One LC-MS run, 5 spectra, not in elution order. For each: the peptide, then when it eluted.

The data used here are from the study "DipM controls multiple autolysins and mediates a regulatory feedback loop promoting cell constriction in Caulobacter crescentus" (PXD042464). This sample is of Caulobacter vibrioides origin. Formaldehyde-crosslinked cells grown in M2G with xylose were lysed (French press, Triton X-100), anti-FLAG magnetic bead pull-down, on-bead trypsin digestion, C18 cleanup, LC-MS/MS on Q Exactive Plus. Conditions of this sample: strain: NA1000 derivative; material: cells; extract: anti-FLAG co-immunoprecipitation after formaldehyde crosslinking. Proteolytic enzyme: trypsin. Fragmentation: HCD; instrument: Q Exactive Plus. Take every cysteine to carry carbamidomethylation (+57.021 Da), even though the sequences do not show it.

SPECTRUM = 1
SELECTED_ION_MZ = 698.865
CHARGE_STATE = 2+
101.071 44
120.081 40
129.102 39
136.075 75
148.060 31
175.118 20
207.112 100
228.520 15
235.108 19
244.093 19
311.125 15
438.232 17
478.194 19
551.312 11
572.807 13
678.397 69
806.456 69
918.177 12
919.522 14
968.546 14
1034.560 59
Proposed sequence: SFQDIQGYVALR
Confidence: confident, 99%
Annotation: 207.11 a2 | 136.08 imm Y | 806.46 y7 | 678.40 y6 | 1034.56 y9 | 101.07 imm Q | 120.08 imm F | 175.12 y1 | 235.11 b2 | 478.19 b4 | 244.09 internal QD | 919.52 y8 | 572.81 y10-H2O++
Eluted at 46.8 min

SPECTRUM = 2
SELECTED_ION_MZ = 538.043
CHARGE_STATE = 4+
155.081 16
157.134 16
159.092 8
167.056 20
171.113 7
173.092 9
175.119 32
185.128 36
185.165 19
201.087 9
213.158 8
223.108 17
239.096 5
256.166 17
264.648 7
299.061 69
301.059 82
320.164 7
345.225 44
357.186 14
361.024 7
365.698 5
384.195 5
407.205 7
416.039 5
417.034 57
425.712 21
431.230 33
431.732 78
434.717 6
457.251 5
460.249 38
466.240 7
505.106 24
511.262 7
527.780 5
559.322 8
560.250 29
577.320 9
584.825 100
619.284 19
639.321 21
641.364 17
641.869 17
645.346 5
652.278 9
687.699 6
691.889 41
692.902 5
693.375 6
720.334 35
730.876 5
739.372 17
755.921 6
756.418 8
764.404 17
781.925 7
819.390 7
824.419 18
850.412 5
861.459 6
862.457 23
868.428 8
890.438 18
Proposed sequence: AERPGQQTIPRDQLVDAVR
Confidence: confident, 99%
Annotation: 584.83 y10++ | 345.23 y3 | 691.89 y12++ | 460.25 y4 | 175.12 y1 | 639.32 b6 | 425.71 b8-H2O++ | 641.87 y11++ M+1 | 641.36 y11++ | 739.37 b13++ | 357.19 b3 | 173.09 a2 | 201.09 b2 | 868.43 b8 | 559.32 y5 | 756.42 y13++ M+1 | 511.26 b5 | 320.16 b6++ | 693.38 y18+++ | 755.92 y13++ | 434.72 b8++ | 850.41 b8-H2O | 384.20 b7++
Apparently also in the isolation window: LAAVTPDMTR, 2+, precursor 537.78. Ions: 185.13 b2 | 256.17 b3 | 407.21 y3 | 619.28 y5 | 720.33 y6 | 890.44 y8
Eluted at 26.4 min

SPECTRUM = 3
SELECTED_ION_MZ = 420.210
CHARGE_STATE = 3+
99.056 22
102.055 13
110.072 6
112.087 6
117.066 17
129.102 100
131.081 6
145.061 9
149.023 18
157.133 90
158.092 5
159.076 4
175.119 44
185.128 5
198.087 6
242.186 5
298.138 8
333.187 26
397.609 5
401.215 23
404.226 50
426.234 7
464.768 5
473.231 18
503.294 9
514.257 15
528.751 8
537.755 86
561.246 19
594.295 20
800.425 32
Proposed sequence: AIERLDCPER
Confidence: confident, 99%
Annotation: 157.13 a2 | 537.76 y8++ | 175.12 y1 | 401.22 y3 | 594.30 y9++ | 561.25 y4 | 473.23 y7++ | 102.06 imm E | 528.75 y8-H2O++ | 112.09 imm R-NH3 | 158.09 y1-NH3 | 185.13 b2
Apparently also in the isolation window: GSAIKPAEVASAR, 3+, precursor 419.57. Ions: 145.06 b2 | 333.19 y3 | 404.23 y4 | 503.29 y5 | 800.43 y8
Eluted at 15.1 min

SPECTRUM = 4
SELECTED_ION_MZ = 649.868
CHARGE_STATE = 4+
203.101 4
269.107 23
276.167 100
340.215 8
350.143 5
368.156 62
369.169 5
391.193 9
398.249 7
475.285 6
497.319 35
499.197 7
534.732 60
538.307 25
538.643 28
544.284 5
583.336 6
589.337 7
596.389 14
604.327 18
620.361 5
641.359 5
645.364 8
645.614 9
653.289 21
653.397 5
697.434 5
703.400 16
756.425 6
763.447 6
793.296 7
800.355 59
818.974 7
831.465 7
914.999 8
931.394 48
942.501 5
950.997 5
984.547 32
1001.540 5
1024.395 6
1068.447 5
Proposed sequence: RLGAVVTATDVRPATKEQVESLGAK
Confidence: confident, 99%
Annotation: 497.32 b5 | 984.55 b10 | 538.64 y15+++ M+1 | 538.31 y15+++ | 604.33 y6 | 703.40 y7 | 596.39 b6 | 645.61 precursor-NH3++++ | 915.00 y17++ | 340.22 b7-H2O++ | 645.36 precursor-H2O++++ | 831.47 y8 | 589.34 b17+++ | 818.97 b16++ | 398.25 b4 | 475.29 y5 | 620.36 b12++ | 942.50 y9-H2O | 697.43 b7
Apparently also in the isolation window: TEHMFFDDTR, 2+, precursor 649.78. Ions: 276.17 y2 | 368.16 b3 | 391.19 y3 | 499.20 b4 | 653.29 y5 | 800.36 y6 | 931.39 y7
Eluted at 28.4 min

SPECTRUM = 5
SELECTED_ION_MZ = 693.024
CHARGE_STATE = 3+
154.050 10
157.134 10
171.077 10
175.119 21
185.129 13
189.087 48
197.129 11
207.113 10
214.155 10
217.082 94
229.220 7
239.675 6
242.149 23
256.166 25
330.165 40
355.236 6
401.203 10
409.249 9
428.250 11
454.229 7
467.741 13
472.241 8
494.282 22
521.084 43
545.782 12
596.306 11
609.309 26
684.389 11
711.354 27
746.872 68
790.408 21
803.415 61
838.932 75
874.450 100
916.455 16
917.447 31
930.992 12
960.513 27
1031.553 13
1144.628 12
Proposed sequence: SEIAALATETGVPIDDYRR
Confidence: confident, 99%
Annotation: 874.45 y16++ | 217.08 b2 | 838.93 y15++ | 746.87 y13++ | 803.42 y14++ | 189.09 a2 | 330.17 b3 | 917.45 y7-NH3 | 711.35 y12++ | 609.31 y4 | 256.17 internal IAA | 494.28 y3 | 175.12 y1 | 916.46 y7-H2O | 185.13 internal IA | 467.74 y7++ | 930.99 y17++ | 545.78 y9++ | 596.31 y10++ | 197.13 internal VP | 157.13 internal IA-CO | 401.20 b4 | 472.24 b5 | 454.23 b5-H2O
Apparently also in the isolation window: QLLAGIGAYAPSPK, 2+, precursor 693.39. Ions: 242.15 b2 | 355.24 b3 | 428.25 y4 | 790.41 y8 | 960.51 y10 | 1031.55 y11 | 1144.63 y12
Eluted at 45.4 min